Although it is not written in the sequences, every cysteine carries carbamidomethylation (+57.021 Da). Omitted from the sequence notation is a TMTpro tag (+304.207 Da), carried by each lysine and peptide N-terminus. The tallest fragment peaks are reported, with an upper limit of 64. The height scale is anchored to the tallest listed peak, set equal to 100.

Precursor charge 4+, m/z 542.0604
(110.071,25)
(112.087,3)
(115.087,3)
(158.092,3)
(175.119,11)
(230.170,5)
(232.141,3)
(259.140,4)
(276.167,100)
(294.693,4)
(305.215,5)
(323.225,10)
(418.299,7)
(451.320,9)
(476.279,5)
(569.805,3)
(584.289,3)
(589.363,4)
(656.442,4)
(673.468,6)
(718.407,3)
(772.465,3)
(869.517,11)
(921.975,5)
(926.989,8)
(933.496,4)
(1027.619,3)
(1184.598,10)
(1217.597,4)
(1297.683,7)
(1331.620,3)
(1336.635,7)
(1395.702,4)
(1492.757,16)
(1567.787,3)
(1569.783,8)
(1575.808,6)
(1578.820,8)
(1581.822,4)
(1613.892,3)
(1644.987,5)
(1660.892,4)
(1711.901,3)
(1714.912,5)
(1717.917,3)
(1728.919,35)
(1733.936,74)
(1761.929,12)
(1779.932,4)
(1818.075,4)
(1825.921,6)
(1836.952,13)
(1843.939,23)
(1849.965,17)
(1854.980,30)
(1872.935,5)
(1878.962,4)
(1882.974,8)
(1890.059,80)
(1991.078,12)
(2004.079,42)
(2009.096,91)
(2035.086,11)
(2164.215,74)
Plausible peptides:
1) IVRPGAEGKEEDTR (prob. 90%)
Modified residues: only the fixed ones
Chemical formula: C80[13C]14H159N23[15N]4O30
Matched intensity: 28%
Neutral mass: 2164.212 Da
Stretches of unproven order: V2-R3, G5-E7, G8-D12
Marked peaks:
112.087	imm(R-NH3)
158.092	y1-NH3
175.119	y1
259.140	y2-NH3
276.167	y2
305.215	intact tag
418.299	b1
569.805	y7++
656.442	b3-NH3
673.468	b3
1027.619	b7
1395.702	y10
1492.757	y11
1890.059	b12
Likely co-fragmented peptide: GNIETNHNLPPSHK [z=4] - y1 451.320, b2 476.279, b3 589.363, b4 718.407, y4 772.465, y5 869.517, b6 933.496, b8 1184.598, b9 1297.683, b12 1578.820

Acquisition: The biological material was derived from Rattus norvegicus. Sample conditions: material: hippocampus; time: young adult (8 weeks old at start); tmt mix: ethanol gavage and water gavage rats; fraction: 2. Enzyme: trypsin. What were the spectra measured on? Q Exactive HF.